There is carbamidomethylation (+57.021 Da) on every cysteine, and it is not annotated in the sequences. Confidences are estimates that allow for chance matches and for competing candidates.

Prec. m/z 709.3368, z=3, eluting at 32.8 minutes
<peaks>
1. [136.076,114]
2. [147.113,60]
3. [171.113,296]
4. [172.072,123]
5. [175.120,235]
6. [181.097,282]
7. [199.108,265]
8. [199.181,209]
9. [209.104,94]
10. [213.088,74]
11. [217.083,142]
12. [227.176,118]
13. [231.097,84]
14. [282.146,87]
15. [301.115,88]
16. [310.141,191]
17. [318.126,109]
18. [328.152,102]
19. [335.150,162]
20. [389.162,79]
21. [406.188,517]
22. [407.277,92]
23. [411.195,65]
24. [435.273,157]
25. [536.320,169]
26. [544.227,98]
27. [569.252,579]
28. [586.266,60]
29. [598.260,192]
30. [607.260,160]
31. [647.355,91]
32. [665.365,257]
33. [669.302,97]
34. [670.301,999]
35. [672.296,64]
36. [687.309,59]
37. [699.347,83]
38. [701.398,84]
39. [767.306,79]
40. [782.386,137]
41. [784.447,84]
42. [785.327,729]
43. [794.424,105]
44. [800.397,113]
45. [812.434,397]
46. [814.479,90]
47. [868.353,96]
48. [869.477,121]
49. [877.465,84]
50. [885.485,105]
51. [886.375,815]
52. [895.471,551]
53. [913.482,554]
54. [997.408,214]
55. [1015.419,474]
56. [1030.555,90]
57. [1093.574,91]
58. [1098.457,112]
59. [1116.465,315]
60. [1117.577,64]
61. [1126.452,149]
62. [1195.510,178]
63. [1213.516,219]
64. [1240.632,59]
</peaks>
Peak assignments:
175.120 → y1 +R
335.150 → y2 +C
406.188 → y3 +A
569.252 → y4 +Y
670.301 → y5 +T
785.327 → y6 +D
886.375 → y7 +T
1015.419 → y8 +E
1116.465 → y9 +T
1213.516 → y10 +P
607.260 → y10^2
227.176 → b2 +IL
435.273 → b4 +AH
536.320 → b5 +T
665.365 → b6 +E
812.434 → b7 +F
913.482 → b8 +T
1240.632 → b11 +PTE
318.126 → y2-NH3
389.162 → y3-NH3
997.408 → y8-H2O
1098.457 → y9-H2O
1195.510 → y10-H2O
598.260 → y10-H2O^2
647.355 → b6-H2O
794.424 → b7-H2O
895.471 → b8-H2O
1093.574 → b10-H2O
199.181 → a2
407.277 → a4
885.485 → a8
171.113 → TP-CO internal
181.097 → TP-H2O internal
199.108 → TP internal
209.104 → AH internal
213.088 → TE-H2O internal
217.083 → TD internal
231.097 → TE internal
310.141 → PTE-H2O internal
328.152 → PTE internal
544.227 → PTETD internal
136.076 → Y immonium
Possible sequences:
1) ILAHTEFTPTETDTYACR (confidence 99%)
Precursor mass error: +4.7 ppm; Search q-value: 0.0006

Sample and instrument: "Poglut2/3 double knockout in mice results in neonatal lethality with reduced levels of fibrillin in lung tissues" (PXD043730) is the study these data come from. The sample comes from Mus musculus. For digestion, trypsin was used. Instrument: Q Exactive (fragmentation by HCD).